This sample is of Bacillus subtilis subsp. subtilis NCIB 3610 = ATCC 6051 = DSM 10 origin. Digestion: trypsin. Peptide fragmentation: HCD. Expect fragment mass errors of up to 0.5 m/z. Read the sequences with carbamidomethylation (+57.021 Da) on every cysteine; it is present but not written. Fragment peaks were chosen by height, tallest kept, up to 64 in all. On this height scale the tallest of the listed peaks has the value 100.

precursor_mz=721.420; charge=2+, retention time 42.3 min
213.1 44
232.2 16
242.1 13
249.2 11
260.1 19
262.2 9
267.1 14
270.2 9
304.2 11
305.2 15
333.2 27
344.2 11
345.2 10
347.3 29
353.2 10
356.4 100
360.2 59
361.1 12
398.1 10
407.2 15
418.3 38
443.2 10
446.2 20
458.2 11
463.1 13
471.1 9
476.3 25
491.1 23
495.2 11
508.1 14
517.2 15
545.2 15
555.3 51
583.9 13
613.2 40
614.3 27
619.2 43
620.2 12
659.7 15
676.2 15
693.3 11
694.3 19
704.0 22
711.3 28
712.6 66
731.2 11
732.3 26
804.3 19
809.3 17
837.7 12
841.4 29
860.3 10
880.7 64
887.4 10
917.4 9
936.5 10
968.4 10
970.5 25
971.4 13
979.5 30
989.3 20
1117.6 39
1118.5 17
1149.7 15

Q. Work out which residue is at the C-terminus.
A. Arginine, symbol R.

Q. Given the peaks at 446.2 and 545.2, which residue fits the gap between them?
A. The step is 99.0; valine (V) has residue mass 99.1 and matches it.

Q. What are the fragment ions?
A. 232.2 y2 +GR, 458.2 y4 +LI, 555.3 y5 +P, 711.3 y6 +R, 583.9 y11^2, 333.2 b4, 446.2 b5 +L, 545.2 b6 +V, 731.2 b8 +AD, 887.4 b9 +R, 694.3 y6-NH3, 1149.7 y11-NH3, 305.2 a4, 418.3 a5, 517.2 a6, 712.6 parent-H2O^2

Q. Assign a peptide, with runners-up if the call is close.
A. AGFGLVADRPLIGR
Match probability: 99%

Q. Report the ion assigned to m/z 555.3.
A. m/z 555.3 represents y5, namely the last 5 residues (PLIGR), charge 1+.

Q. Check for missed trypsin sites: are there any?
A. No, none.